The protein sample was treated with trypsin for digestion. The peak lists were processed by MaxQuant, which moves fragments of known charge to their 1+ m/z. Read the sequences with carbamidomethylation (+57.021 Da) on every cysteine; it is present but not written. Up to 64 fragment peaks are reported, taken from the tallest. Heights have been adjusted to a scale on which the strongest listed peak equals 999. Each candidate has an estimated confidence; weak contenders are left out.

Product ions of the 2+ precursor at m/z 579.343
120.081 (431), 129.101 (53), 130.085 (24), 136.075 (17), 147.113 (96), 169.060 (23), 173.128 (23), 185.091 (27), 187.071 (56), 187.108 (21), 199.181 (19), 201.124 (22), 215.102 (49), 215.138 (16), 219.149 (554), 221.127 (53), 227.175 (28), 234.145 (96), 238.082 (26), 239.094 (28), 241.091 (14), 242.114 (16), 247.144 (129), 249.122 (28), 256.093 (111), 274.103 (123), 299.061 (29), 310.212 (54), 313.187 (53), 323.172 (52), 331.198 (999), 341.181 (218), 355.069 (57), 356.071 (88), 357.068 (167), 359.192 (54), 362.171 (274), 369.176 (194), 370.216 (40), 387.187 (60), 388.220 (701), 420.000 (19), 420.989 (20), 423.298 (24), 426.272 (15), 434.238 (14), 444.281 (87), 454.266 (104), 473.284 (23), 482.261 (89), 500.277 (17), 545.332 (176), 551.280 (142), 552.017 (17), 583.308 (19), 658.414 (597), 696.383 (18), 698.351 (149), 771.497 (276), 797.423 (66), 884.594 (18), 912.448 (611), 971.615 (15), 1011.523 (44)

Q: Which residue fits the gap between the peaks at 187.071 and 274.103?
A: The peaks are 87.032 apart, matching serine (S) with residue mass 87.032.

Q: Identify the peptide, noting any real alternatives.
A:
* EGSLILTIPSK (very high)

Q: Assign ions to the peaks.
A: 147.113 y1 +K | 234.145 y2 +S | 331.198 y3 +P | 444.281 y4 +I | 545.332 y5 +T | 658.414 y6 +L | 771.497 y7 +I | 971.615 y9 +SL | 187.071 b2 +EG | 274.103 b3 +S | 387.187 b4 +L | 500.277 b5 +I | 129.101 y1-H2O | 130.085 y1-NH3 | 313.187 y3-H2O | 426.272 y4-H2O | 169.060 b2-H2O | 256.093 b3-H2O | 369.176 b4-H2O | 482.261 b5-H2O | 359.192 a4 | 173.128 int(SL-CO) | 185.091 int(PS) | 199.181 int(LI-CO) | 201.124 int(SL) | 215.138 int(LT) | 227.175 int(LI)

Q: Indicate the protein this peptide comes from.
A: protein-histidine N-methyltransferase (LOC113494515, A0A7E5VKG3, Trichoplusia ni), residues 123 to 133.